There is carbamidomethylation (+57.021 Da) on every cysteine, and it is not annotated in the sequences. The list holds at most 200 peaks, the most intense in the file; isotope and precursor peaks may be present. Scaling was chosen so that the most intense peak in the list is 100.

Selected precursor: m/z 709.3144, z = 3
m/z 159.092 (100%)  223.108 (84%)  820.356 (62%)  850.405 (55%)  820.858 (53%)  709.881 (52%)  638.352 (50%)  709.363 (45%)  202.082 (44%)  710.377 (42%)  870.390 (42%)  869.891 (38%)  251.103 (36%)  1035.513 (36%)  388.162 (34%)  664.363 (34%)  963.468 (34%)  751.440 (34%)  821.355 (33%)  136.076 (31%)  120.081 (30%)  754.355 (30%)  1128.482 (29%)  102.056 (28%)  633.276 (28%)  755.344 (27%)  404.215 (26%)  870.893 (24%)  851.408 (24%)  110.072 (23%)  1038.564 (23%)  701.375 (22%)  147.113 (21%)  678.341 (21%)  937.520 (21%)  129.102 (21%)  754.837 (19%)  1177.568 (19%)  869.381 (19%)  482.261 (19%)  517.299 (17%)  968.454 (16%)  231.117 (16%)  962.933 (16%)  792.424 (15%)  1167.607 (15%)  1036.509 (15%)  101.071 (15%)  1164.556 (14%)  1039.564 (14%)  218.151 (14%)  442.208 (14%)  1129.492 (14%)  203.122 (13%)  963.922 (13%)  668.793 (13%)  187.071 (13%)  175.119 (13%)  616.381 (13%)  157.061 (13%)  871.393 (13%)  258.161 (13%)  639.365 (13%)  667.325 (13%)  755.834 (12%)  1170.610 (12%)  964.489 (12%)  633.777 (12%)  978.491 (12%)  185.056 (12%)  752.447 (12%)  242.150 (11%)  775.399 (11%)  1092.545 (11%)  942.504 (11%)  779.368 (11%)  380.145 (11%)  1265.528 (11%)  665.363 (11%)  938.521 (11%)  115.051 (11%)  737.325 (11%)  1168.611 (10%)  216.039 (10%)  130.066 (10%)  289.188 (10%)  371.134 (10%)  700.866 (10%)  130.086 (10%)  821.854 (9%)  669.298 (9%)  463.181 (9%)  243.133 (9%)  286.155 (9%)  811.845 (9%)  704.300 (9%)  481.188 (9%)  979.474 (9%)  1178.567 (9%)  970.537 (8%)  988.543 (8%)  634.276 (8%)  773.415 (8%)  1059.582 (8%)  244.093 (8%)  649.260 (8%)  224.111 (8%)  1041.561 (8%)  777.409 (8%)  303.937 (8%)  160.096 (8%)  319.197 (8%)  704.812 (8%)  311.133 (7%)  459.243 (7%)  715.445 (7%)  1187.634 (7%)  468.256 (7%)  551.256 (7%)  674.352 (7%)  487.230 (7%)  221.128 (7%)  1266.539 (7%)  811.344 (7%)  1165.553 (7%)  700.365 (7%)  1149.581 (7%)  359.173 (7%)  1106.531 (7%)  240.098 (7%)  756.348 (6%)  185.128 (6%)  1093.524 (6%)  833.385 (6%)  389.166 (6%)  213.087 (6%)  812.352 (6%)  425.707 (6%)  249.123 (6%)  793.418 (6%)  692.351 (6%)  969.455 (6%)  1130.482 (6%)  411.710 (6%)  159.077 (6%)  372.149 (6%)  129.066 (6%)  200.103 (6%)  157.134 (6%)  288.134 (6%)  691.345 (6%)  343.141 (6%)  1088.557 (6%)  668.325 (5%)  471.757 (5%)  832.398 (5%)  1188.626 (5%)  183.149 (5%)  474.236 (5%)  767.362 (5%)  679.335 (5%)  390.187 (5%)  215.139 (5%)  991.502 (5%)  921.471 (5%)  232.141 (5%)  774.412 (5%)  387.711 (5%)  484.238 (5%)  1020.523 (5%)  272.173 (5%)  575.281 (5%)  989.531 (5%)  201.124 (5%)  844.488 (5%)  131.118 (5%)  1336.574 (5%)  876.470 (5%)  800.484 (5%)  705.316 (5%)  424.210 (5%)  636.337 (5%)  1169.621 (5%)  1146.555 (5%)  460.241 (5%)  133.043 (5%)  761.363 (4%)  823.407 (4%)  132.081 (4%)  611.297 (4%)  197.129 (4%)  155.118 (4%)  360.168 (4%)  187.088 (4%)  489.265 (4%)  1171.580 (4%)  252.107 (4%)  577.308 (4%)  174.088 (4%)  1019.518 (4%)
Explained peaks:
W immonium: 159.092
y14^2+: 820.356
y14^2+ 13C: 820.858
b2: 202.082
y15^2+ 13C: 870.390
y15^2+: 869.891
b3: 388.162
y14^2+ 13C2: 821.355
Y immonium: 136.076
y6: 754.355
y9: 1128.482
y10^2+: 633.276
y13^2+ 13C: 755.344
y15^2+ 13C2: 870.893
H immonium: 110.072
y13^2+: 754.837
y7: 869.381
y8: 968.454
y16^2+: 962.933
y9 13C: 1129.492
y11^2+: 668.793
y1: 175.119
y15^2+ 13C3: 871.393
y5: 667.325
y10^2+ 13C: 633.777
b2-17: 185.056
y6-17: 737.325
b3-17: 371.134
y14^2+ 13C3: 821.854
y11^2+ 13C: 669.298
y14-17^2+: 811.845
y10^2+ 13C2: 634.276
W immonium 13C: 160.096
b4: 487.230
y14-18^2+: 811.344
b3 13C: 389.166
y14-17^2+ 13C: 812.352
y8 13C: 969.455
y5 13C: 668.325
y11: 1336.574
C(cam) immonium: 133.043
a3: 360.168
a2: 174.088
Candidate: SNWVMTAAHCVDSPMTYR
Reliability: very strong, 99%
PTMs: only the fixed ones; Error: +1.6 ppm; Matched intensity: 32%; Cleavages seen: 12 of 17; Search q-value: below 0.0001; Protein match: Chymotrypsin-like elastase family member 1 (Cela1, Q91X79); Neutral mass: 2124.921 Da

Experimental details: Sample from Mus musculus. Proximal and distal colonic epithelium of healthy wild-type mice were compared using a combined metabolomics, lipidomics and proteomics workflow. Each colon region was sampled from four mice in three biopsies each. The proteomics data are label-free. Experimental condition: genotype: wild type; health: healthy. Digestion: trypsin. Instrument: Q Exactive HF-X (fragmentation by HCD).